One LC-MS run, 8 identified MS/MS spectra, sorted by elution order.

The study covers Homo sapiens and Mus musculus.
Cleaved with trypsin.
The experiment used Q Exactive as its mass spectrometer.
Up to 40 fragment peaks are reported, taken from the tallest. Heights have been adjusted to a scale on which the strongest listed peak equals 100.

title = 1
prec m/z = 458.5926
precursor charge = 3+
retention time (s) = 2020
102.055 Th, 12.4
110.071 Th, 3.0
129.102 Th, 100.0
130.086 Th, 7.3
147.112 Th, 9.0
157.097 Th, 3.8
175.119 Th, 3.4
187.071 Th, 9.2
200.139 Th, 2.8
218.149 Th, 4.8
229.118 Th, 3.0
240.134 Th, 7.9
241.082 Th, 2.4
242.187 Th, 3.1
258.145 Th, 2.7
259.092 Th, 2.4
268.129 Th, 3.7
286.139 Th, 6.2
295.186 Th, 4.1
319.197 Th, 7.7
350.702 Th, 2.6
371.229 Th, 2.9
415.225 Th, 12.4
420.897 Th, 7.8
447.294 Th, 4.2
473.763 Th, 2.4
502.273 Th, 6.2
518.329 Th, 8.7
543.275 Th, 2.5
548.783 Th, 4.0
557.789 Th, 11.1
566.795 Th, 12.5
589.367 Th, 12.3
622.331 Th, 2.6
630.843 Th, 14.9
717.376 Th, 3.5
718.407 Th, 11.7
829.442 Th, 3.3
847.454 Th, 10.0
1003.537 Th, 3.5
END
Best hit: IKEGVEEAAKTAK (99%)
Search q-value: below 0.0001
Protein: Mitochondrial import inner membrane translocase subunit TIM44 (TIMM44, O43615)
Organism: Homo sapiens
Precursor neutral mass: 1372.756 Da
Ion assignments: 102.06 (imm. E) | 129.10 (y1-H2O) | 130.09 (y1-NH3) | 147.11 (y1) | 157.10 (int(GV)) | 187.07 (int(EG)) | 200.14 (y2-H2O) | 218.15 (y2) | 229.12 (int(VE)) | 240.13 (int(KE-H2O)) | 241.08 (int(EE-H2O)) | 242.19 (b2) | 258.15 (int(KE)) | 259.09 (int(EE)) | 268.13 (int(EGV-H2O)) | 286.14 (int(EGV)) | 295.19 (y6²⁺) | 319.20 (y3) | 350.70 (y7-H2O²⁺) | 371.23 (b3) | 415.23 (y8-H2O²⁺) | 420.90 (y12³⁺) | 447.29 (y4) | 473.76 (y9²⁺) | 502.27 (y10²⁺) | 518.33 (y5) | 557.79 (y11-H2O²⁺) | 566.80 (y11²⁺) | 589.37 (y6) | 622.33 (y12-NH3²⁺) | 630.84 (y12²⁺) | 718.41 (y7) | 829.44 (y8-H2O) | 847.45 (y8) | 1003.54 (y10)

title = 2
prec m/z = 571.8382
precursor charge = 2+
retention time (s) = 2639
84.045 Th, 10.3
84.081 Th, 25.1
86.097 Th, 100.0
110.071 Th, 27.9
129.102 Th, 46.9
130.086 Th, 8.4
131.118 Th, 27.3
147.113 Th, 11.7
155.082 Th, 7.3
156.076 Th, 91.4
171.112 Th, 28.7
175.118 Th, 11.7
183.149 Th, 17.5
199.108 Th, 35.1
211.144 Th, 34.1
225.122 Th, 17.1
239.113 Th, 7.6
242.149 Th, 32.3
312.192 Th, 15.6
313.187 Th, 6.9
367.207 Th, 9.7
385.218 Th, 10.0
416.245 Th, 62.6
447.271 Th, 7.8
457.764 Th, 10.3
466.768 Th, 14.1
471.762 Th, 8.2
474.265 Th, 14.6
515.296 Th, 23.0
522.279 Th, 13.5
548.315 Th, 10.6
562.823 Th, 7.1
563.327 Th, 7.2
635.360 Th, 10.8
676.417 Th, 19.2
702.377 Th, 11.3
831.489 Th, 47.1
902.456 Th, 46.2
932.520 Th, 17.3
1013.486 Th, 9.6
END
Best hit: IPTPVIHTKH (99%)
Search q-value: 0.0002
Protein: Creatine kinase U-type, mitochondrial (CKMT1A, P12532)
Organism: Homo sapiens
Precursor neutral mass: 1141.662 Da
Ion assignments: 84.08 (imm. K-NH3) | 86.10 (imm. L/I) | 110.07 (imm. H) | 156.08 (y1) | 171.11 (int(PT-CO)) | 183.15 (a2) | 199.11 (int(PT)) | 211.14 (b2) | 239.11 (int(HT)) | 312.19 (b3) | 367.21 (y3-H2O) | 385.22 (y3) | 416.25 (y7²⁺) | 447.27 (int(PVIH)) | 457.76 (y8-H2O²⁺) | 466.77 (y8²⁺) | 515.30 (y9²⁺) | 522.28 (y4) | 548.32 (int(PVIHT)) | 563.33 (prec-NH3²⁺) | 635.36 (y5) | 676.42 (int(PVIHTK)) | 831.49 (y7)

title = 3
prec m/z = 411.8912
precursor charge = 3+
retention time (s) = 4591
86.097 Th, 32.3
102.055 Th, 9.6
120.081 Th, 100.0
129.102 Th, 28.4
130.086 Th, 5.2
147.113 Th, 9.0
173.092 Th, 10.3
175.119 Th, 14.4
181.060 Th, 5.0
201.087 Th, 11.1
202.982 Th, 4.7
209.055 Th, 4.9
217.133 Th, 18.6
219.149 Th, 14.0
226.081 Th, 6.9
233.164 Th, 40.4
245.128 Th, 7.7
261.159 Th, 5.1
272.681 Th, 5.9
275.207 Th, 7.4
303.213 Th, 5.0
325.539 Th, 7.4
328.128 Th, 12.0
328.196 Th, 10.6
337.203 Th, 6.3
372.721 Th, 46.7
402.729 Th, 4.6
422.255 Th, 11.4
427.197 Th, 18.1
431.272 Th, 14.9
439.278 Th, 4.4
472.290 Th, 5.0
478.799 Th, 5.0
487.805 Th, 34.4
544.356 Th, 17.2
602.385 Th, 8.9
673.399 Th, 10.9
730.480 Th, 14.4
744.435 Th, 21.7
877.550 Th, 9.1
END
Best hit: ENFVAEIQKR (99%)
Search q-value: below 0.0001
Protein: Histidine--tRNA ligase, mitochondrial (HARS2, P49590)
Organism: Homo sapiens
Precursor neutral mass: 1232.652 Da
Ion assignments: 86.10 (imm. L/I) | 102.06 (a1) | 120.08 (imm. F) | 173.09 (int(AE-CO)) | 175.12 (y1) | 201.09 (int(AE)) | 226.08 (b2-H2O) | 272.68 (y4²⁺) | 303.21 (y2) | 328.20 (y5-H2O²⁺) | 337.20 (y5²⁺) | 372.72 (y6²⁺) | 422.26 (y7²⁺) | 431.27 (y3) | 544.36 (y4) | 673.40 (y5) | 744.44 (y6)

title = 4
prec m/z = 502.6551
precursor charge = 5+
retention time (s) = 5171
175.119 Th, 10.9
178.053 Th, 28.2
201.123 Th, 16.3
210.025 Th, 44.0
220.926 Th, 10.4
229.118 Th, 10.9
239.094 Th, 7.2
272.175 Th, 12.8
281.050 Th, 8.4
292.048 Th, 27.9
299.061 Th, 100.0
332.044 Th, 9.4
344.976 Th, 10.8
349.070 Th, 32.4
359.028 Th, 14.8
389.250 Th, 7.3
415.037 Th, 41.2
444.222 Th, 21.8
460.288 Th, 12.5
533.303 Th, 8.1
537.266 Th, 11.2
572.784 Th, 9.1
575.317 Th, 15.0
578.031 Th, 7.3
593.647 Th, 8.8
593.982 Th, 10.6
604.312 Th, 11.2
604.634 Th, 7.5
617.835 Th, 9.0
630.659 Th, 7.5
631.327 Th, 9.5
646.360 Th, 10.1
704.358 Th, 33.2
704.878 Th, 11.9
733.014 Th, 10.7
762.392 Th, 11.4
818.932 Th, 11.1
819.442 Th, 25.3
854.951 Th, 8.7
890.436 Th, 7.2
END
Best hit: ALKDAAEHRELMAWNQAENRR (90%)
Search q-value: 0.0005
Protein: Small ribosomal subunit protein mS26 (MRPS26, Q9BYN8)
Organism: Homo sapiens
Precursor neutral mass: 2508.239 Da
Ion assignments: 175.12 (y1) | 444.22 (y7²⁺) | 537.27 (y8²⁺) | 572.78 (y9²⁺) | 617.84 (b11²⁺) | 733.01 (y18³⁺)

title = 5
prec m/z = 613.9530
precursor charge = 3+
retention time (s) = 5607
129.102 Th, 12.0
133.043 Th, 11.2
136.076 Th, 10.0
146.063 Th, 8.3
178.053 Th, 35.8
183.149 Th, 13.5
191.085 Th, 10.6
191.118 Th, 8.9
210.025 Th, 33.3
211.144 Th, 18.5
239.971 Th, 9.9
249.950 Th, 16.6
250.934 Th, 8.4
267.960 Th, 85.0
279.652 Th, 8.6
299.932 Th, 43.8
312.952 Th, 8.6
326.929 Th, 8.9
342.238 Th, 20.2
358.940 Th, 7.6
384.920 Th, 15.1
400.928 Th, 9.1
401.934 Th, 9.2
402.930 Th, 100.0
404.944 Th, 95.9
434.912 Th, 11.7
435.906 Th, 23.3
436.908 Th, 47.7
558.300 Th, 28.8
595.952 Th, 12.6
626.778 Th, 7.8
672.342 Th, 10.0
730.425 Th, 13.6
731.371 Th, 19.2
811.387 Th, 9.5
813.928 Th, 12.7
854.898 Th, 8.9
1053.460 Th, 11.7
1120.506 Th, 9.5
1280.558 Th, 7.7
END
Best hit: MSC(cam)GGGRPFC(cam)PPGHPLL (90%)
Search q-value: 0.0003
Protein: ATPase family AAA domain-containing protein 3B (ATAD3B, Q5T9A4)
Organism: Homo sapiens
Precursor neutral mass: 1838.837 Da
Ion assignments: 133.04 (imm. C(cam)) | 191.09 (a2) | 342.24 (y3) | 730.43 (y7) | 731.37 (y14²⁺) | 811.39 (y15²⁺) | 854.90 (y16²⁺)

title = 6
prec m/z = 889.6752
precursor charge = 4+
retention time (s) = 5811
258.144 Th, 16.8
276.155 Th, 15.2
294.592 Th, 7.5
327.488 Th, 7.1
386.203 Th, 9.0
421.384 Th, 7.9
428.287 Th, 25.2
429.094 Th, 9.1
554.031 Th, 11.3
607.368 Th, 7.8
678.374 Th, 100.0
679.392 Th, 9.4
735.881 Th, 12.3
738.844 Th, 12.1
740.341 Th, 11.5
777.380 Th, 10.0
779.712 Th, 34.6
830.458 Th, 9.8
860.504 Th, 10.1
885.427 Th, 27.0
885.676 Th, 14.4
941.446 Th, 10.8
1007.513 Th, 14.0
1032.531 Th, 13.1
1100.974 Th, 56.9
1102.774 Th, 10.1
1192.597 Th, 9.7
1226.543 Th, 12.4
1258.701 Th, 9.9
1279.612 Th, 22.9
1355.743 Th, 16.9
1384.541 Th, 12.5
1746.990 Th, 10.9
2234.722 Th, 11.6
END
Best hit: (pyro)-QKNSGQNLEEDMGQSEQKADPPATEKTLLEEK (90%)
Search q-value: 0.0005
Protein: GrpE protein homolog 1, mitochondrial (GRPEL1, Q9HAV7)
Organism: Homo sapiens
Precursor neutral mass: 3554.672 Da
Ion assignments: 258.14 (y2-H2O) | 276.16 (y2) | 386.20 (int(EQK)) | 678.37 (y12²⁺) | 735.88 (y13²⁺) | 740.34 (b7) | 777.38 (y21³⁺) | 860.50 (y7) | 885.43 (prec-NH3⁴⁺) | 885.68 (prec-NH3⁴⁺ 13C) | 1007.51 (y18²⁺) | 1100.97 (b20²⁺) | 1226.54 (b11) | 1258.70 (y11) | 1355.74 (y12)

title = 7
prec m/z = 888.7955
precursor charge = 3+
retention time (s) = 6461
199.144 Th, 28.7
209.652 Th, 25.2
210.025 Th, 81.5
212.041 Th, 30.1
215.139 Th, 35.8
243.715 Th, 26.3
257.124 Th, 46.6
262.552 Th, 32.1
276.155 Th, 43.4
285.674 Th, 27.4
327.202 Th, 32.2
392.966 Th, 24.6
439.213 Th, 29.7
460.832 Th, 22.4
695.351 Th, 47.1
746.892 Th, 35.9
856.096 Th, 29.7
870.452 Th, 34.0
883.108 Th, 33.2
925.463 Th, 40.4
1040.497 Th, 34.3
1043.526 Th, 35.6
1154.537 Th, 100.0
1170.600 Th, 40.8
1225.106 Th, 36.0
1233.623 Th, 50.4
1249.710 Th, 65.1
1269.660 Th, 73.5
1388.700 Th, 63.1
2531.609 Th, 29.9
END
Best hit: VVQLDVRDNMVKLNDGSQITYEK (90%)
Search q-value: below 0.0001
Protein: Apoptosis-inducing factor 1, mitochondrial (AIFM1, O95831)
Organism: Homo sapiens
Precursor neutral mass: 2663.365 Da
Ion assignments: 199.14 (b2) | 215.14 (int(IT)) | 276.16 (y2) | 327.20 (b3) | 439.21 (y3) | 870.45 (b15²⁺) | 883.11 (prec-NH3³⁺) | 925.46 (y8) | 1040.50 (y9) | 1154.54 (y10) | 1170.60 (b10) | 1225.11 (y21-NH3²⁺) | 1233.62 (y21²⁺) | 1269.66 (b11)

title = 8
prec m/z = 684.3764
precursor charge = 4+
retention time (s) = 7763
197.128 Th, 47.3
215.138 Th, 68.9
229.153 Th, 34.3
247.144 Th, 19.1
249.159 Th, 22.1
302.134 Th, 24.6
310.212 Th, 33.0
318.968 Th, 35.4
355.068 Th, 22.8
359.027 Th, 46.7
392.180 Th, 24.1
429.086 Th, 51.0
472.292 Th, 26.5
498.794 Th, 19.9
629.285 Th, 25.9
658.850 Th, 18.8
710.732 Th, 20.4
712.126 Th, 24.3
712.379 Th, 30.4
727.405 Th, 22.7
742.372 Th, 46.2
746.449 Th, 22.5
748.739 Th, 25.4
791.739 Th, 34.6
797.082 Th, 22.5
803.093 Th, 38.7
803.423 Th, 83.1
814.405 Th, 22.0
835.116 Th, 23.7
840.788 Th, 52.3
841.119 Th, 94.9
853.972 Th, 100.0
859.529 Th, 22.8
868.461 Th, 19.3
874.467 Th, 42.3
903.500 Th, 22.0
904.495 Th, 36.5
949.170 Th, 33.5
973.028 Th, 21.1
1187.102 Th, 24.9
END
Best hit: LTLYDIAHTPGVAADLSHIETKAAVK (90%)
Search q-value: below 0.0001
Protein: Malate dehydrogenase, mitochondrial (MDH2, P40926)
Organism: Homo sapiens
Precursor neutral mass: 2733.476 Da
Ion assignments: 197.13 (b2-H2O) | 215.14 (b2) | 229.15 (y2-NH3) | 310.21 (b3-H2O) | 392.18 (int(LYD)) | 498.79 (y9²⁺) | 712.38 (b14²⁺) | 727.41 (y14²⁺) | 746.45 (y7) | 748.74 (y22³⁺) | 803.09 (y23³⁺) | 803.42 (y23³⁺ 13C) | 840.79 (y24³⁺) | 841.12 (y24³⁺ 13C) | 853.97 (y17²⁺) | 859.53 (y8) | 874.47 (y25³⁺) | 904.50 (y18²⁺) | 973.03 (y19²⁺)